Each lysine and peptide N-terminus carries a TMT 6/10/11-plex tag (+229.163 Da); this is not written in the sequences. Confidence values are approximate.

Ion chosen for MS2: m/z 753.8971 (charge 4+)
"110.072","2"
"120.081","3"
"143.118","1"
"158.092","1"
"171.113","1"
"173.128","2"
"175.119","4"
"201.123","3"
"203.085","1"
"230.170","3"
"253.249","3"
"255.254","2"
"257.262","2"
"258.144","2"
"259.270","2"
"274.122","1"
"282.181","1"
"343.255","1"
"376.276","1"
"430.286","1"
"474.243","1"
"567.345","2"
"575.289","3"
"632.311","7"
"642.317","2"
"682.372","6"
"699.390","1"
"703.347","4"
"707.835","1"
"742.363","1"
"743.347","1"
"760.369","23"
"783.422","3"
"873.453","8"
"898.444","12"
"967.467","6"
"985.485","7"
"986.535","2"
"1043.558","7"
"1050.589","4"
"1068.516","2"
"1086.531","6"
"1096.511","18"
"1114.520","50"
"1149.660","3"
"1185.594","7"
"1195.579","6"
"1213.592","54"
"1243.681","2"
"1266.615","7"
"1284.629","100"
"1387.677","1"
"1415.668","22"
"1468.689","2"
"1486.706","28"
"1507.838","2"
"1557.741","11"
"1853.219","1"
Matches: {"LSHDTDSEVAMAAVISLGLIGAGTNNAR": "99%"}
Modified residues: only the fixed ones
Elemental formula: C124[13C]4H215N36[15N]O44S
Error: +1.5 ppm
Explained intensity: 93%
From protein: 26S proteasome non-ATPase regulatory subunit 2 homolog (KIW84_073756, A0A9D4VQC8)
Location: 690-717
Protein's organism: Pisum sativum
Precursor neutral mass: 3011.559 Da
Residues whose order the peaks leave open: V14-I15, S16-L17, N25-A27
Peak identities:
mz,ion
110.072,imm H
143.118,int VA-CO
158.092,y1-NH3
171.113,int VA
173.128,int IS-CO
175.119,y1
201.123,int IS
203.085,int AM
230.170,tag ion
258.144,int SLG
274.122,int AMA
343.255,b1
430.286,b2
474.243,y4
567.345,b3
575.289,y5
632.311,y6
682.372,b4
703.347,y7
742.363,y8-H2O
743.347,y8-NH3
760.369,y8
783.422,b5
873.453,y9
898.444,b6
967.467,b7-H2O
985.485,b7
986.535,y10
1043.558,y11
1086.531,a8
1096.511,b8-H2O
1114.520,b8
1185.594,a9
1195.579,b9-H2O
1213.592,b9
1243.681,y13
1266.615,b10-H2O
1284.629,b10
1387.677,a11
1415.668,b11
1468.689,b12-H2O
1486.706,b12
1557.741,b13

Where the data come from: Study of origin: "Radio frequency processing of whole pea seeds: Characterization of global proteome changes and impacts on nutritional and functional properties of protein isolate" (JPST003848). The sample was obtained from Lathyrus oleraceus subsp. oleraceus. Recorded for this sample: material: seed protein isolate. Proteolysis: trypsin. Acquisition instrument: Q Exactive.